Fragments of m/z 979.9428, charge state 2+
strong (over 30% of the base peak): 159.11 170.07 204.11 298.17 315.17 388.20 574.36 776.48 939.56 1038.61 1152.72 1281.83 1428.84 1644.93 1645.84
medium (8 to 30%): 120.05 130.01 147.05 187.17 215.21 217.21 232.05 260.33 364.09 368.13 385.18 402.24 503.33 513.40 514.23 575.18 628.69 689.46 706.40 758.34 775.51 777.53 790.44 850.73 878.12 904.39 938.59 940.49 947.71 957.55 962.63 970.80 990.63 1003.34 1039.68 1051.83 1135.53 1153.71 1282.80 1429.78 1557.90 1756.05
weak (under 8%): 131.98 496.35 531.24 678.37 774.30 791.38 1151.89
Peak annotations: y2 +LK at 260.33; y4 +GA at 388.20; y5 +N(deam) at 503.33; y6 +A at 574.36; y7 +D at 689.46; y8 +S at 776.48; y9 +Y at 939.56; y10 +V at 1038.61; y11 +N at 1152.72; y12 +E at 1281.83; y13 +F at 1428.84; y14 +E at 1557.90; y15 +S at 1644.93; b2 +WQ at 315.17; b3 +S at 402.24; b4 +E at 531.24; b5 +F at 678.37; y11-NH3 at 1135.53; y16-H2O++ at 878.12; b2-NH3 at 298.17; b3-NH3 at 385.18; b4-H2O at 513.40; b6-NH3 at 790.44; b7-NH3 at 904.39; imm. F at 120.05; y6 iso1 at 575.18; y8 iso1 at 777.53; y9 iso1 at 940.49; y10 iso1 at 1039.68; y11 iso1 at 1153.71; y12 iso1 at 1282.80; y13 iso1 at 1429.78; y15 iso1 at 1645.84
Interpretation: WQSEFENVYSDAN(deam)GALK
Confidence: high, 99%
PTMs: deamidation on N13 | Chemical formula: C87H123N21O31 | Monoisotopic mass: 1957.8694 Da | Protein: acid phosphatase (GAP50, A0A125YT84) | Organism: Toxoplasma gondii

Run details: Species of origin: Toxoplasma gondii. Proteins were subjected to digestion with trypsin. What were the spectra measured on? Orbitrap Eclipse. Fragment tolerance: 0.5 m/z.